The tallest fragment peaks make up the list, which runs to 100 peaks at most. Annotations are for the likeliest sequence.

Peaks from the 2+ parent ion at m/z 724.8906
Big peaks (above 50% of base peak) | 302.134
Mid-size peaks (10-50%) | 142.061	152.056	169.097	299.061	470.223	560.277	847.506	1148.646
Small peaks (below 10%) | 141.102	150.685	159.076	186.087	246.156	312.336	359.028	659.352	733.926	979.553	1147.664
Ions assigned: 302.134 (y3 +PAD) | 470.223 (y5 +PA) | 1148.646 (y12) | 159.076 (b2 +SA) | 979.553 (b11) | 1147.664 (b13 +PA)
Candidate peptides:
#1 SAAAPKPVVSAPAPAD	75%
Precursor neutral mass: 1447.767 Da

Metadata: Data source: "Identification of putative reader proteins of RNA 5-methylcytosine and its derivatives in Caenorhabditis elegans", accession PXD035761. Derived from Caenorhabditis elegans. Sample conditions: material: whole worm lysate, RNA bait pulldown; time: gravid adult; medium: NGM plates with E. coli HB101. Proteolysis was carried out with trypsin. The data come from Q Exactive. Multiply charged fragments may be listed at their singly charged m/z, since the data were charge-deconvoluted.